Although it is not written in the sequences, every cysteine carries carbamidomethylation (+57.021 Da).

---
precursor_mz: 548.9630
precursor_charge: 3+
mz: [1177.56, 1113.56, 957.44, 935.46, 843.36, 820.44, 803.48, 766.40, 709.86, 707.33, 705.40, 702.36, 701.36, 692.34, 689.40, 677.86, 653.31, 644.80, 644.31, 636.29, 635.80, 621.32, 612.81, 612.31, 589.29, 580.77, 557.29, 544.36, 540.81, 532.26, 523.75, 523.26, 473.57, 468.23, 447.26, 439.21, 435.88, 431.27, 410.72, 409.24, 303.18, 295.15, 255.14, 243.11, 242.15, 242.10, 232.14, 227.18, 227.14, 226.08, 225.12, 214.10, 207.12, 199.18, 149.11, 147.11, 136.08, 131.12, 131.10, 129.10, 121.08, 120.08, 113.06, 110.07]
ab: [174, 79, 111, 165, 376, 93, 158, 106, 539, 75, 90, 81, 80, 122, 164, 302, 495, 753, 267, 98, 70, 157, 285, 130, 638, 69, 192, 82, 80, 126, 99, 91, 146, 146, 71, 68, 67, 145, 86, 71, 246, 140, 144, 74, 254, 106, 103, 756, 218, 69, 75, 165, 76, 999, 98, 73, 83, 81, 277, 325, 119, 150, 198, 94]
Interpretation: LLIQNQDEM(+15.99)IKAGR, 0.65; else LLIQNQDEM(+15.99)LKAGR, 0.30
Fragment ions under the best match: 199.18: a2+; 227.18: b2+; 644.80: y11-NH3++; 589.29: y10++; 709.86: y12++; 653.31: y11++; 677.86: y12-CH4SO++; 644.31: y11-H2O++; 242.15: int IQ; 303.18: y3+; 557.29: y10-CH4SO++; 1177.56: y10+; 935.46: y8+; 621.32: y11-CH4SO++; 468.23: y8++; 473.57: y12+++; 431.27: y4+; 532.26: y9++; 766.40: y13++; 232.14: y2+; 523.75: y9-NH3++; 820.44: y7+; 523.26: y9-H2O++; 410.72: y7++; 544.36: y5+; 1113.56: y10-CH4SO+; 243.11: int QN; 580.77: y10-NH3++; 435.88: y11+++

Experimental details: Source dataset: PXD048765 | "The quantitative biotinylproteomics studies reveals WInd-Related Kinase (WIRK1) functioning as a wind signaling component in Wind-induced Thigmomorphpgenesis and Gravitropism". The sample under study is from Arabidopsis thaliana. Sample details: material: aerial parts; treatment: wind 4 m/s for 5 min; genotype: MKK2-TurboID transgenic. Run on Orbitrap Fusion Lumos.